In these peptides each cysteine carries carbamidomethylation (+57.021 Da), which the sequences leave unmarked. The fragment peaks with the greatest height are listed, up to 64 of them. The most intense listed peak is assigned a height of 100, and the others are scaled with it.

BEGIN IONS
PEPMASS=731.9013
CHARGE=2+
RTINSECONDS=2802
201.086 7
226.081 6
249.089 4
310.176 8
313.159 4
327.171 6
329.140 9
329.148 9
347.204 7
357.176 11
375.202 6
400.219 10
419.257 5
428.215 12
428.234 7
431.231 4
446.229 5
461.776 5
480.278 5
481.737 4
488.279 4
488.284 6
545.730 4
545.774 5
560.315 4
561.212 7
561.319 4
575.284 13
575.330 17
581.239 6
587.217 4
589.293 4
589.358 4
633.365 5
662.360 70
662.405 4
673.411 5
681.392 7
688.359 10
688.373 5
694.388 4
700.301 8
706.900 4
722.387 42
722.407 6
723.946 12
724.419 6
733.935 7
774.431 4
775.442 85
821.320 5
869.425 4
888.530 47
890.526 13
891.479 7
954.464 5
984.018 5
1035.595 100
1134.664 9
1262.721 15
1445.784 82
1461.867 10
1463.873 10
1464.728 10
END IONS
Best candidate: AEAGVFLISPFVGR
Confidence: 99%
Competing matches: -
Intensity explained: 51%
Cleavages seen: 7 of 13
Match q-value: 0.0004
Observed mass: 1461.788 Da
Termini: one end was not made by the enzyme
Residues whose order the peaks leave open: A1-E2, A3-G4, P10-R14
Peak labels: 575.33 = y5; 662.36 = y6; 775.44 = y7; 888.53 = y8; 1035.60 = y9; 1134.66 = y10; 1262.72 = y12; 201.09 = b2; 329.15 = b4; 428.22 = b5; 575.28 = b6; 688.37 = b7; 400.22 = a5; 357.18 = internal EAGV; 375.20 = internal AGVF; 431.23 = internal SPFV

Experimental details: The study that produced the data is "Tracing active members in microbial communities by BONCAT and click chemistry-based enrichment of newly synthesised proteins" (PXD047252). Species in the dataset: Saccharomyces cerevisiae and Escherichia coli str. K-12 substr. W3110. Experimental condition: extract: newly synthesised protein eluate (amino acid-blocked streptavidin beads). Digest: trypsin. Spectra were acquired on Bruker Daltonics timsTOF series.